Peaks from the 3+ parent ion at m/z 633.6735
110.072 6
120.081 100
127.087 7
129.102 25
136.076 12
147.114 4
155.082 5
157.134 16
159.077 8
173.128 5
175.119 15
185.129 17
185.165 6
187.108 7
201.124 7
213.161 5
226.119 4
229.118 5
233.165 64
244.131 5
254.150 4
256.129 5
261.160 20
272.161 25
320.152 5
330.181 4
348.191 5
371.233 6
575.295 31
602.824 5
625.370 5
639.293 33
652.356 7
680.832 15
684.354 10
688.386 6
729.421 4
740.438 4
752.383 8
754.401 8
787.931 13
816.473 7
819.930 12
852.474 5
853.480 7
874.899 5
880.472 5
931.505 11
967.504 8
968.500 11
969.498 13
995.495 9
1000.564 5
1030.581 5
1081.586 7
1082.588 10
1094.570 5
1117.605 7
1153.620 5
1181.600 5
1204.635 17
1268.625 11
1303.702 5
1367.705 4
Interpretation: FLSAIVSSVDKIPYGM(+15.99)R
Reliability: 0.99
Chemical formula: C86H139N21O25S
Calculated mass: 1897.9972 Da
Matched intensity: 73%
Bond coverage: 11 of 16
Neutral mass: 1897.999 Da
Residues the ladder does not order: F1-L2, A4-I5, P13-M16
Matched peaks: 175.119 = y(1) | 639.293 = y(5) | 320.152 = y(5) 2+ | 752.383 = y(6) | 880.472 = y(7) | 995.495 = y(8) | 1094.570 = y(9) | 1181.600 = y(10) | 1268.625 = y(11) | 1367.705 = y(12) | 684.354 = y(12) 2+ | 819.930 = y(15) 2+ | 261.160 = b(2) | 348.191 = b(3) | 575.295 = y(5)-CH4SO | 816.473 = y(7)-CH4SO | 931.505 = y(8)-CH4SO | 1117.605 = y(10)-CH4SO | 1204.635 = y(11)-CH4SO | 1303.702 = y(12)-CH4SO | 652.356 = y(12)-CH4SO 2+ | 787.931 = y(15)-CH4SO 2+ | 330.181 = b(3)-H2O | 233.165 = a(2) | 157.134 = internal AI-CO | 159.077 = internal SA | 173.128 = internal LS-CO | 185.129 = internal AI | 185.165 = internal IV-CO | 187.108 = internal VS | 201.124 = internal LS | 213.161 = internal IV | 244.131 = internal DK | 254.150 = internal LSA-H2O | 272.161 = internal LSA | 120.081 = immonium F | 136.076 = immonium Y

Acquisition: Sample species: Homo sapiens. Recorded for this sample: material: integrin adhesion complexes from keratinocytes; time: 72 h culture; extract: DTBP-crosslinked integrin adhesion complex isolation, in-gel trypsin digestion. The digestion used trypsin. The mass spectrometer used for acquisition was Q Exactive HF.